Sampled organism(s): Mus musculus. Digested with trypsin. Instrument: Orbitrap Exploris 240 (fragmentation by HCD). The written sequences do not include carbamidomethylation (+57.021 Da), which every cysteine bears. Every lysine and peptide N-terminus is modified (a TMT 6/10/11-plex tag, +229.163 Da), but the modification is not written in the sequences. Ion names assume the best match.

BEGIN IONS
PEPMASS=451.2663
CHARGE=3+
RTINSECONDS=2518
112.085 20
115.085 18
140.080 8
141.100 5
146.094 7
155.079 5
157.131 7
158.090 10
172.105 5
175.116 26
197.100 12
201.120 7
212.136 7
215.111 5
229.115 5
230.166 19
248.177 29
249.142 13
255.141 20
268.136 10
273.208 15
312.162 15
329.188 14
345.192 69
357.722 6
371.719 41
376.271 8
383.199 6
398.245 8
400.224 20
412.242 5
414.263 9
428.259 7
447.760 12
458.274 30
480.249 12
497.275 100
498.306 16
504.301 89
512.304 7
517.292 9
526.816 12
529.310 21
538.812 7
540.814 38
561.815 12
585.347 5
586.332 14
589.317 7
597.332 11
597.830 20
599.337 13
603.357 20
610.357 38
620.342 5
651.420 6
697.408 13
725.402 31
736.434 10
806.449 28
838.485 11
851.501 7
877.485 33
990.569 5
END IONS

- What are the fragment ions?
  112.085 R-NH3 immonium, 155.079 GP internal, 158.090 y1-NH3, 175.116 y1, 230.166 whole tag, 249.142 y5²⁺, 255.141 y2-NH3, 312.162 y3-NH3, 329.188 y3, 345.192 b1, 371.719 b5²⁺, 383.199 y4-NH3, 398.245 LAGR internal, 400.224 y4, 412.242 y8²⁺, 428.259 b6²⁺, 447.760 y9²⁺, 458.274 b2, 480.249 y5-NH3, 497.275 y5, 504.301 y10²⁺, 512.304 b8²⁺, 529.310 b3, 540.814 b9²⁺, 586.332 b4, 610.357 y6, 725.402 b5-NH3, 806.449 y8-NH3, 838.485 b6-NH3, 877.485 y9-NH3, 990.569 y10-NH3

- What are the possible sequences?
    DLAGRLPAGPR | very high, 99%